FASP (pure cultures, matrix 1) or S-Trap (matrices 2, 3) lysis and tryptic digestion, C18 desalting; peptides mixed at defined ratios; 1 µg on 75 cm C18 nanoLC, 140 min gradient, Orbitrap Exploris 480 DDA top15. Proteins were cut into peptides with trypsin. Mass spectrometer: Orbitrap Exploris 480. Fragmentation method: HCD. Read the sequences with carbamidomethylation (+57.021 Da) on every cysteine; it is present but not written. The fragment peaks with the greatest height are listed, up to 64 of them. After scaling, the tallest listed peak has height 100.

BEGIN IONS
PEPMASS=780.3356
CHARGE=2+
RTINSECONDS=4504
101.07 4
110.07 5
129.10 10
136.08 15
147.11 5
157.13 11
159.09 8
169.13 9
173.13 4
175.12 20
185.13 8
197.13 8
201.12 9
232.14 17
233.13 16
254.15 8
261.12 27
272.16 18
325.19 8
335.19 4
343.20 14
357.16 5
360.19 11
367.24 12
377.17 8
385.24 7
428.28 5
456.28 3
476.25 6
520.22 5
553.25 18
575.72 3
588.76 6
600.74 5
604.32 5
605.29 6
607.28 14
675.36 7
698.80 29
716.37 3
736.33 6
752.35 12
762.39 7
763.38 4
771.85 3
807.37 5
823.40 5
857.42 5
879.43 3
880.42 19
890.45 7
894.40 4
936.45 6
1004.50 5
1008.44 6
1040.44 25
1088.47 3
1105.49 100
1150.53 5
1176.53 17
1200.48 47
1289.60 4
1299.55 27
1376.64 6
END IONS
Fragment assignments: {"175.12": "y1", "377.17": "y3", "476.25": "y4", "605.29": "y5", "752.35": "y6", "823.40": "y7", "880.42": "y8", "1040.44": "y9", "1200.48": "y10", "600.74": "y10^2", "1299.55": "y11", "698.80": "y12^2", "261.12": "b2", "360.19": "b3", "520.22": "b4", "233.13": "a2", "357.16": "internal PVC", "136.08": "imm Y"}
Ranking:
1) YPVCCGAFEVSDR [near certain, 99%]
PTMs: only the fixed ones
Elemental formula: C66H98N18O22S2
Theoretical neutral mass: 1558.6544 Da
Explained intensity: 40%
Observed mass: 1558.657 Da